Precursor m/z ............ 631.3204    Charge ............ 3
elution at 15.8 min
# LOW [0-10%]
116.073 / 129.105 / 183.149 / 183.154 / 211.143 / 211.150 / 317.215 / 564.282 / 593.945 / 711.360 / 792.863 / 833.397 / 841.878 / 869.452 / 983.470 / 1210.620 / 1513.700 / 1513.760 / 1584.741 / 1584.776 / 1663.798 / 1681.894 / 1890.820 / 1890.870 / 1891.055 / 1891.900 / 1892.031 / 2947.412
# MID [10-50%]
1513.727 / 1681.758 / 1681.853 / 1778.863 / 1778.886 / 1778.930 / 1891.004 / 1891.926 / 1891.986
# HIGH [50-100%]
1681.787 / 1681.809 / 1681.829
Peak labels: y5 = 564.282, y6 +F = 711.360, y8 +SA = 869.452, y9 +N = 983.470, y11 +AR = 1210.620, y14 +SSE = 1513.727, y15 +A = 1584.741, y15^2 = 792.863, y16 +P = 1681.809, y17 +P = 1778.863, b2 +LP = 211.143, y16-H2O = 1663.798, a2 = 183.149, parent = 1891.926
Match: LPPASSEARNSAFGFQGR, confident
Modified residues: none; Monoisotopic mass: 1890.9337 Da; Precursor mass error: +3.0 ppm; Species: Homo sapiens; Precursor neutral mass: 1890.939 Da; Residues the ladder does not order: S5-E7, A8-R9, S11-A12, G14-R18

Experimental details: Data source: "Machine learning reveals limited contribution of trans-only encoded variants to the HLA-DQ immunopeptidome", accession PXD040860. Source species: Homo sapiens. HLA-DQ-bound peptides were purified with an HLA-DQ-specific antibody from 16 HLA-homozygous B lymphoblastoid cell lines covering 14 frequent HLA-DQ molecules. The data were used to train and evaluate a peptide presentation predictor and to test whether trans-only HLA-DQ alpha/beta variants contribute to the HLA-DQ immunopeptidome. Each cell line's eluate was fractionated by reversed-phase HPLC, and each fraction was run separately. Sample conditions: run type: fraction series; strain: IHW09100; material: HLA-homozygous B lymphoblastoid cells; medium: RPMI with 15% fetal bovine serum and sodium pyruvate; extract: HLA-DQ-bound peptides (SPVL3 antibody affinity eluate); fraction: RP-HPLC fraction 19. Peptides analyzed as is, no protease digest. Which instrument? TripleTOF 5600.